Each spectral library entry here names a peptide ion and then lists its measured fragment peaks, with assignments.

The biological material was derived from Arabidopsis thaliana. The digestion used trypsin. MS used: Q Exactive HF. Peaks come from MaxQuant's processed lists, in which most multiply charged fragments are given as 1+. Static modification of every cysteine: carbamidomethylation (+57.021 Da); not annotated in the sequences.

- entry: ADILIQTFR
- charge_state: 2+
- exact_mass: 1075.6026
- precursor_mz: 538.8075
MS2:
  83.767	13
  84.045	19 "immonium Q-NH3"
  84.081	39
  86.097	999 "immonium L/I"
  101.071	31 "immonium Q"
  102.055	30
  120.081	122 "immonium F"
  129.066	12
  129.102	92
  130.086	39
  136.075	89
  141.065	51
  143.081	16
  147.113	88
  157.133	47
  159.076	40 "a2"
  159.090	18
  169.133	87
  173.128	18
  175.119	87 "y1"
  183.113	15
  183.149	14
  185.165	32
  187.071	102 "b2"
  187.144	14
  197.129	66
  199.180	155 "int(IL-CO)"
  201.123	101 "int(DI-CO)"
  204.134	15
  212.103	16
  215.139	87
  217.137	95
  225.122	18
  227.175	94 "int(IL)"
  229.118	37 "int(DI)"
  242.150	16 "int(IQ)"
  243.134	14
  245.129	33
  269.184	12
  272.159	57 "a3"
  297.180	55
  299.061	12
  300.155	314 "b3"
  322.187	38 "y2"
  332.692	14 "y5²⁺"
  342.202	15 "int(DIL)"
  385.245	31 "a4"
  387.164	12
  413.240	97 "b4"
  418.201	64
  423.233	93 "y3"
  516.271	14
  533.283	18 "y4-H2O"
  534.267	14 "y4-NH3"
  551.292	341 "y4"
  664.378	554 "y5"
  738.341	15
  777.462	396 "y6"
  831.477	43
  835.393	33
  849.444	25
  890.534	52
  962.515	25
  1076.554	145
ID confidence: very strong

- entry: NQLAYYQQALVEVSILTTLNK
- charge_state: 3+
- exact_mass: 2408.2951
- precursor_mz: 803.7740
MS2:
  183.149	84
  185.128	77 "int(LA)"
  185.165	74
  201.123	120 "int(SI)"
  226.082	123 "b2-NH3"
  226.119	64
  229.117	187 "int(VE)"
  242.150	80 "int(QL)"
  243.109	582 "b2"
  257.123	81 "int(QQ)"
  261.155	286 "y2"
  280.129	63
  292.129	106 "int(YQ)"
  298.140	122
  298.176	52
  341.218	61
  342.203	61 "int(LVE)"
  356.192	400 "b3"
  373.185	63
  374.240	137 "y3"
  389.183	64
  403.160	58
  410.207	92 "b4-NH3"
  420.185	110 "int(YQQ)"
  427.230	366 "b4"
  475.288	274 "y4"
  491.225	60 "int(YQQA)"
  513.281	60
  520.312	59
  543.328	126
  573.265	59 "b5-NH3"
  576.334	515 "y5"
  583.254	58 "int(YYQQ)"
  585.228	177
  590.292	374 "b5"
  654.282	86
  689.422	517 "y6"
  714.344	60
  725.330	82
  736.328	55 "b6-NH3"
  753.357	177 "b6"
  767.372	62
  793.367	67
  795.384	52
  838.402	87
  881.413	323 "b7"
  889.537	801 "y8"
  898.445	102
  952.506	218
  988.604	436 "y9"
  1009.474	440 "b8"
  1014.571	410
  1063.490	118 "b9-NH3"
  1080.510	999 "b9"
  1117.646	632 "y10"
  1176.560	74 "b10-NH3"
  1193.591	442 "b10"
  1216.714	516 "y11"
  1267.651	88
  1292.661	247 "b11"
  1329.813	117
  1330.793	72
  1400.821	91
  1421.700	106 "b12"
ID confidence: very strong

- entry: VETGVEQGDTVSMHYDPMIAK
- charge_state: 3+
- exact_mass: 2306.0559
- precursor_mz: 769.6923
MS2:
  159.077	102 "int(TG)"
  183.113	53
  200.140	35 "y2-H2O"
  201.124	659 "a2"
  213.087	39 "int(DP)"
  213.124	72
  218.150	275 "y2"
  229.119	739 "b2"
  231.097	37 "int(ET)"
  240.099	80 "int(EQ-H2O)"
  258.109	54 "int(EQ)"
  258.145	166 "int(TGV)"
  283.165	35
  288.119	48 "int(ETG)"
  323.171	70
  330.167	98 "b3"
  331.234	109 "y3"
  341.182	185
  359.193	66 "a4"
  369.177	215 "b4-H2O"
  387.187	258 "b4"
  413.224	35 "int(PMIA)"
  440.253	58
  458.262	87 "a5"
  468.245	51 "b5-H2O"
  486.257	47 "b5"
  498.223	50
  516.233	37
  559.328	999 "y5"
  634.230	48
  674.360	74 "y6"
  678.658	36
  688.310	43
  834.344	37
  837.416	141 "y7"
  974.478	320 "y8"
  1006.391	102
  1105.517	83 "y9"
  1106.504	39
  1117.418	50
  1192.548	480 "y10"
  1194.539	43
  1245.483	81
  1263.498	101
  1264.486	46
  1291.616	150 "y11"
  1392.646	97
  1392.666	192 "y12"
  1419.568	92
  1507.682	89 "y13"
  1520.637	81
  1521.614	55
  1564.715	767 "y14"
  1675.751	543 "y15-NH3"
  1692.772	430 "y15"
  1786.764	86
  1803.802	465 "y16-H2O"
  1821.814	976 "y16"
  1920.879	149 "y17"
  1977.904	440 "y18"
  2060.926	146 "y19-H2O"
  2078.951	813 "y19"
  2189.982	62 "y20-H2O"
  2289.047	169
ID confidence: very strong

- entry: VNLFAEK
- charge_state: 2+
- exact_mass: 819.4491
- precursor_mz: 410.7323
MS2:
  70.066	98
  72.081	999 "immonium V"
  74.061	26
  83.740	14
  84.045	15 "immonium E-H2O"
  84.081	72 "immonium K-NH3"
  86.097	539 "immonium L/I"
  88.040	12
  101.071	16
  101.484	42
  102.056	27 "immonium E"
  110.072	37
  120.081	177 "immonium F"
  129.102	109 "y1-H2O"
  130.087	44 "y1-NH3"
  136.076	86
  143.118	76
  147.113	125 "y1"
  157.134	15
  159.092	15
  159.113	14
  169.097	72
  169.134	12
  171.077	30
  171.113	41
  175.119	44
  185.165	30
  186.124	44 "a2"
  187.144	15
  197.092	88 "b2-NH3"
  197.128	29
  199.181	108
  200.140	32 "int(NL-CO)"
  201.123	13
  207.112	32
  213.160	12
  214.118	232 "b2"
  215.140	24
  219.114	13 "int(FA)"
  227.175	16
  228.135	32 "int(NL)"
  233.165	28 "int(LF-CO)"
  235.108	13
  240.135	14
  258.143	51 "y2-H2O"
  261.158	31 "int(LF)"
  276.156	54 "y2"
  282.181	46
  324.191	45
  327.202	14 "b3"
  344.172	26
  347.192	151 "y3"
  354.688	13
  375.203	16 "int(NLF)"
  402.219	29 "p-NH3²⁺"
  429.255	49
  494.259	131 "y4"
  508.286	16
  579.324	16
  595.318	60
  607.346	130 "y5"
  704.364	70 "y6-NH3"
  721.387	124 "y6"
  895.493	42
ID confidence: very strong